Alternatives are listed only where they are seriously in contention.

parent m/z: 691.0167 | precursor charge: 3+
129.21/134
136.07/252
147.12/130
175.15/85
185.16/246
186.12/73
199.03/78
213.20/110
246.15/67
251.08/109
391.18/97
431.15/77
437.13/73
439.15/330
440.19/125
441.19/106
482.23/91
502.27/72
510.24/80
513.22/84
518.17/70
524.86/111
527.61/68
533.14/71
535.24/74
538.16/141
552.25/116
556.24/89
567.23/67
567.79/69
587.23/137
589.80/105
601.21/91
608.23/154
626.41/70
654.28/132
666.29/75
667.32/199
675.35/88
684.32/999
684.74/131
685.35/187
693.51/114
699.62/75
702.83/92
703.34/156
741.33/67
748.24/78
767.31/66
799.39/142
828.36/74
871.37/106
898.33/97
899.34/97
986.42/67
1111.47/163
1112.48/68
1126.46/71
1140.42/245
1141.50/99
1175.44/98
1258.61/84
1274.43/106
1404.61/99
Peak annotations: 147.12 is y1; 246.15 is y2; 587.23 is y5; 684.32 is y6; 654.28 is y11++; 1404.61 is y12; 703.34 is y12++; 986.42 is y17++; 213.20 is b2; 667.32 is b6; 431.15 is b8++; 1111.47 is b10; 556.24 is b10++; 1274.43 is b11; 129.21 is y1-H2O; 666.29 is y6-H2O; 185.16 is a2; 502.27 is a5; 136.07 is imm(Y); 1112.48 is b10 isotope
Best candidate: VLETSHPPSYYIPPEDVK (0.99)
PTMs: none
Calculated mass: 2070.0310 Da
Error: -1.3 ppm
Matched intensity: 43%
Bond coverage: 11 of 17
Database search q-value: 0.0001

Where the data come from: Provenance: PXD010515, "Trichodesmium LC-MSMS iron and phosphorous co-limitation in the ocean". The specimen is from Trichodesmium erythraeum IMS101. Conditions of this sample: strain: IMS101. Protease for the digest: trypsin. MS used: Orbitrap Fusion. MS2 resolution: low (0.5 m/z tolerance).